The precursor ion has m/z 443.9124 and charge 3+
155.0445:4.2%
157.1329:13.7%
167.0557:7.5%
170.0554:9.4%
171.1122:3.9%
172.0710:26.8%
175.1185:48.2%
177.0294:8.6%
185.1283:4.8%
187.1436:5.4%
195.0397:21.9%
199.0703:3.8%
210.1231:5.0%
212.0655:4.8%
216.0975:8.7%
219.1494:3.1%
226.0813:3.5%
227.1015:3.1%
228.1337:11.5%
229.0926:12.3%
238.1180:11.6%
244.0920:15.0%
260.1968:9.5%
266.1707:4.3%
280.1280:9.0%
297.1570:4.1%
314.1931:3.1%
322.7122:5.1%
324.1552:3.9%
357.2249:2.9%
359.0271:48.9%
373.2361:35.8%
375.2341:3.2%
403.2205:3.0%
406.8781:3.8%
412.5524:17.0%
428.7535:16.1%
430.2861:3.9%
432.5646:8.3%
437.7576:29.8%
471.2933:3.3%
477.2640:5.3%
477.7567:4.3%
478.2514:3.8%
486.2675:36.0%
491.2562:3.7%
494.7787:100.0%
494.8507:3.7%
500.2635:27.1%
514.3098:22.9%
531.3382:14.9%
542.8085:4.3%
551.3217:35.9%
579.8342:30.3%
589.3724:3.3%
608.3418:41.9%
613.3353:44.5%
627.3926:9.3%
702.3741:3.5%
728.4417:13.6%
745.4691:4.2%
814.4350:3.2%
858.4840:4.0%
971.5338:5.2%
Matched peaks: y1 (175.1185), y3 (430.2861), y4 (531.3382), y4^2+ (266.1707), y5^2+ (322.7122), y6 (745.4691), y6^2+ (373.2361), y7^2+ (437.7576), y8^2+ (494.7787), y9^2+ (551.3217), y10^2+ (579.8342), y11^2+ (608.3418), b2 (172.0710), b3 (229.0926), y2-NH3 (314.1931), y4-NH3 (514.3098), y5-NH3 (627.3926), y6-NH3 (728.4417), y7-H2O^2+ (428.7535), y8-NH3^2+ (486.2675), y9-NH3^2+ (542.8085), b2-NH3 (155.0445), b3-NH3 (212.0655), GI internal (171.1122), NE-CO internal (216.0975), NE-H2O internal (226.0813), IN internal (228.1337), NE internal (244.0920), TVR internal (357.2249)
Leading candidate: NGGINETITVRR
Chance of being right: 99%
Formula: C54H96N20O19
Monoisotopic mass: 1328.7161 Da
Precursor mass error: -0.5 ppm
Bonds covered: 10 of 11
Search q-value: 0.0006

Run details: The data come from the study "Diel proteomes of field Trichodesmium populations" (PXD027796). Recorded for this sample: organism: Trichodesmium; material: colonies of mixed morphology; setting: open ocean surface, subtropical Atlantic; extract: SDS protein extract, tryptic digest. Protease for the digest: trypsin. Data acquired on Q Exactive HF.